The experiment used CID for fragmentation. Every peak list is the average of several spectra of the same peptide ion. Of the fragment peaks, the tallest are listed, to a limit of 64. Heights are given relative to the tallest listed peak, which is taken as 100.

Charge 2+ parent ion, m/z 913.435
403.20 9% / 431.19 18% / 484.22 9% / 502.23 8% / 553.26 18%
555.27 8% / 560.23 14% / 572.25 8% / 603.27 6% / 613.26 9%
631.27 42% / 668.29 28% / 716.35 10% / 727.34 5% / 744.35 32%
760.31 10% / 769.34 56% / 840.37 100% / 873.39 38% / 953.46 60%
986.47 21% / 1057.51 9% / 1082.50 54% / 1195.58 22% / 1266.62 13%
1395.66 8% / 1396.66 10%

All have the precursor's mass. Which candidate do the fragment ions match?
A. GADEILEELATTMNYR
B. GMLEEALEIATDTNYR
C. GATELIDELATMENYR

GMLEEALEIATDTNYR, listed as B.

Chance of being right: 0.99
Annotation: {"403.20": "a4", "431.19": "b4", "553.26": "y4", "560.23": "b5", "603.27": "a6", "613.26": "b6-H2O", "631.27": "b6", "668.29": "y5", "716.35": "a7", "744.35": "b7", "769.34": "y6", "840.37": "y7", "873.39": "b8", "953.46": "y8", "986.47": "b9", "1057.51": "b10", "1082.50": "y9", "1195.58": "y10", "1266.62": "y11", "1395.66": "y12", "1396.66": "y12+i"}